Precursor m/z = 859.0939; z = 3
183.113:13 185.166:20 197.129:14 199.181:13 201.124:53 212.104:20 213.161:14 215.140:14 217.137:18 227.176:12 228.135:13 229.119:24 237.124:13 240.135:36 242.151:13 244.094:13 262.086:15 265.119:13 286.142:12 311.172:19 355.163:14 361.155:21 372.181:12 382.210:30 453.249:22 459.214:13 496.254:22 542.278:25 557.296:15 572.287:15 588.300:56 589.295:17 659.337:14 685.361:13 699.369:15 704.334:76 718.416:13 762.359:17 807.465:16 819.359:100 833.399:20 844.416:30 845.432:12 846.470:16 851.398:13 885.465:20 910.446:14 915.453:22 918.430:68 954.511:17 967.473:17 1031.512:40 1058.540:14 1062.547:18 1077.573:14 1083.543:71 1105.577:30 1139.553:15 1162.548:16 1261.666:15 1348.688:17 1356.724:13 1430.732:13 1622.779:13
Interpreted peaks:
y6: 704.334
y7 +D: 819.359
y8 +V: 918.430
y9 +L: 1031.512
y10 +M: 1162.548
b2 +ID: 229.119
b9: 954.511
a2: 201.124
int(GLA): 242.151
Peptide call: IDSIGLAHFPNFTMLVDGENTQR
How sure: 90%
Not ruled out: none found
Mods: none
Elemental formula: C113H175N31O36S
Explained intensity: 28%
Bond coverage: 7 of 22
Order not fixed by the main ion series: I1-D2, S3-F9, P10-T13, G18-R23

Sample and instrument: The runs appear to be proteomic (1 µg total) injections of what may be sand samples, possibly extracted with acetic acid. They fall into two groups (e1 and e2) with three runs each. Proteolytic enzyme: trypsin. Fragmentation by HCD.